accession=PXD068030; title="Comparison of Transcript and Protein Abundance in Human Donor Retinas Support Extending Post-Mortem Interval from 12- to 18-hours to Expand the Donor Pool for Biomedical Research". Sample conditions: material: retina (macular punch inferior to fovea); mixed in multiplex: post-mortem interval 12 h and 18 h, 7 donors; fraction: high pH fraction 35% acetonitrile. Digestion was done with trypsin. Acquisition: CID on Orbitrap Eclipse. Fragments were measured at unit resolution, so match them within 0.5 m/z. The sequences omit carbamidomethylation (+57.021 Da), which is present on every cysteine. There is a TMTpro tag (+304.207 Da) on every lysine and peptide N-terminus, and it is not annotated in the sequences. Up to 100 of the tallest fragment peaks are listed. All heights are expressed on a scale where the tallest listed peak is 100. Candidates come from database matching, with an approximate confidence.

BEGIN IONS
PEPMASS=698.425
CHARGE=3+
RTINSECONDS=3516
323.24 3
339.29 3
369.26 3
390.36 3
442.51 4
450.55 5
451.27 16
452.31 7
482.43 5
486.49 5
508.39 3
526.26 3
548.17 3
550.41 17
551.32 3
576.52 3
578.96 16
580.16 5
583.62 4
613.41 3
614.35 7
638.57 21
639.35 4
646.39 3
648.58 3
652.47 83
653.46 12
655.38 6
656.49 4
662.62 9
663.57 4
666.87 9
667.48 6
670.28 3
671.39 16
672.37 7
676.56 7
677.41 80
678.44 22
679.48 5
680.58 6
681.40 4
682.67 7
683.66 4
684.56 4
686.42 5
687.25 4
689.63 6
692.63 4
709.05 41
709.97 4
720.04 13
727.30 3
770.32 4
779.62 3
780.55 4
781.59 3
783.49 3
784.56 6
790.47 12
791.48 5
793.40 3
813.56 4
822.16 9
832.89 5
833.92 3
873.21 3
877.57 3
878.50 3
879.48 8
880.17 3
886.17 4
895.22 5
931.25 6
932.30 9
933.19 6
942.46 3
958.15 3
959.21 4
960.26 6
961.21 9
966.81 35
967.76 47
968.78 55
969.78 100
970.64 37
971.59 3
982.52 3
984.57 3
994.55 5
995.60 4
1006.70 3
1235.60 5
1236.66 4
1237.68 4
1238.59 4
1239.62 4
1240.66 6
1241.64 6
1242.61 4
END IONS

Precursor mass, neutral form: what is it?
Computed: 2092.253 Da. Method: (m/z − 1.00728) × 3.

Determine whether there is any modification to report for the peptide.
No, none to report.

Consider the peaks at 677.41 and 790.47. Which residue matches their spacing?
A difference of 113.06 is observed; it matches leucine or isoleucine (L/I), residue mass 113.08.

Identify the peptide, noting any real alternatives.
KYAQGFLPEK
Conf.: very high, 99%

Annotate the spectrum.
{"y1": 451.27, "b4^2+": 550.41, "b5^2+": 578.96, "b6^2+": 652.47, "y3": 677.41, "y3 isotope": 678.44, "b7^2+": 709.05, "y4": 790.47, "y4 isotope": 791.48, "b9^2+": 822.16, "y6": 994.55, "y6 isotope": 995.60}

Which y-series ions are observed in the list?
y1, y3, y4 and y6.

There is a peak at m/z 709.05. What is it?
Peak at m/z 709.05, assigned b7^2+: the first 7 residues (KYAQGFL), charge 2+.